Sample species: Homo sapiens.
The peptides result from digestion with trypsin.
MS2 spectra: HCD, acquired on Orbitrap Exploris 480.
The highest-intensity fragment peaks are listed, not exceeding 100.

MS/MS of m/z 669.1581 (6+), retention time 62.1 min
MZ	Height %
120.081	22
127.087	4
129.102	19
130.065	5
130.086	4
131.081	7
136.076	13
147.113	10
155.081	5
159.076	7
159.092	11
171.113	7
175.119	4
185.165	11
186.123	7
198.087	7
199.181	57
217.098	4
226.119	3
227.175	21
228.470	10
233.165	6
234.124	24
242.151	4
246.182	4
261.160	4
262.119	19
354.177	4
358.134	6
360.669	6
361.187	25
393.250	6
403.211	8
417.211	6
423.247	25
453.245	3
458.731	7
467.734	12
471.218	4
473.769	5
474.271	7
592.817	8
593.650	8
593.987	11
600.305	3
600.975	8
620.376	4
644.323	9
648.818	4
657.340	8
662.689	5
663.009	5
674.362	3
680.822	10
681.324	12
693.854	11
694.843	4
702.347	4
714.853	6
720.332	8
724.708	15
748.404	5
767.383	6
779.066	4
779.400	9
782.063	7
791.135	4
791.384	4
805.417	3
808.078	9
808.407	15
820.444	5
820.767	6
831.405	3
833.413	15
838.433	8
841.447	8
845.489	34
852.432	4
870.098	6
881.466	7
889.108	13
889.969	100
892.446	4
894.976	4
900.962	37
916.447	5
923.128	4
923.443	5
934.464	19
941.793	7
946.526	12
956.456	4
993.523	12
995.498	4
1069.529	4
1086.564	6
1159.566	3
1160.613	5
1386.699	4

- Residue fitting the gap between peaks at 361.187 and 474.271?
  Observed 113.084, residue mass 113.084, matched to leucine or isoleucine (L/I).

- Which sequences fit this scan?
  NFVIQGGDPTGTGTGGESYWGKPFKDEFRPNLSHTGR
Assignment confidence: near certain
Could also be: -

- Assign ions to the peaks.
  120.081 = imm F; 136.076 = imm Y; 159.092 = imm W; 175.119 = y1; 234.124 = a2; 262.119 = b2; 358.134 = int. QGGD; 361.187 = b3; 474.271 = b4; 592.817 = y10++; 600.975 = y15+++; 648.818 = y11-NH3++; 657.340 = y11++; 662.689 = y17+++; 714.853 = y12++; 724.708 = y18+++; 767.383 = y7-NH3; 779.066 = y19+++; 779.400 = y19+++ isotope; 808.078 = y20+++; 808.407 = y20+++ isotope; 831.405 = b8; 852.432 = y14++; 870.098 = y22+++; 881.466 = y8; 889.108 = y23+++; 892.446 = y15-NH3++; 900.962 = y15++; 941.793 = y25+++; 993.523 = y17++; 1086.564 = y18++; 1159.566 = y19-NH3++